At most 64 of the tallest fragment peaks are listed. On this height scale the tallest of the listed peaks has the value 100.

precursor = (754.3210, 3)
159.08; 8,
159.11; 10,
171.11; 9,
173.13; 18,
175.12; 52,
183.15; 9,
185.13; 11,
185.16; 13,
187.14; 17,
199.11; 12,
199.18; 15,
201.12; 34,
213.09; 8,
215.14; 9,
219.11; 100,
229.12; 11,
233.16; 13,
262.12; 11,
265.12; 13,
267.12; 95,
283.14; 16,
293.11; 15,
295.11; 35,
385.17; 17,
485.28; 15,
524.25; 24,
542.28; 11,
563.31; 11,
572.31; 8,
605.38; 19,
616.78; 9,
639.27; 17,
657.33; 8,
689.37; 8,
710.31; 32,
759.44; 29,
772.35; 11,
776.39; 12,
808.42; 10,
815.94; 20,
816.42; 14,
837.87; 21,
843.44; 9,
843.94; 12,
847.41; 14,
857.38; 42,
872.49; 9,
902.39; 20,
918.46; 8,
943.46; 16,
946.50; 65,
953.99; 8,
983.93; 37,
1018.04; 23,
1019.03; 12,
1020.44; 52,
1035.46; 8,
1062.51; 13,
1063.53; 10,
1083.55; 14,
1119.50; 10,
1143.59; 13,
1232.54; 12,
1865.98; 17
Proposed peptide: YMYEMDDTEHPEDGIFIR (prob. 0.99)
PTMs: none; Theoretical neutral mass: 2259.9453 Da; Precursor error: -1.8 ppm; Intensity explained: 31%; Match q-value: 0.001; Protein: Mitotic checkpoint protein BUB3 (BUB3, O43684); Location: 297-314; Stretches of unproven order: Y1-M2, T8-E9, P11-D13, G14-I17
Fragment ions:
- a2+, 267.12
- y8+, 946.50
- y1+, 175.12
- y16++, 983.93
- b2+, 295.11
- y14++, 837.87
- y15++, 902.39
- y5+, 605.38
- y9+, 1083.55
- y13++, 772.35
- y9++, 542.28
- y11++, 657.33

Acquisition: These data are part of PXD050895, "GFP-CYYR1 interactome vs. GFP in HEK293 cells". The specimen is from Homo sapiens. The sample: strain: HEK293; material: cell lysate; extract: GFP-Trap affinity pull-down. The proteins underwent trypsin digestion. Data were collected with HCD fragmentation on Q Exactive HF-X.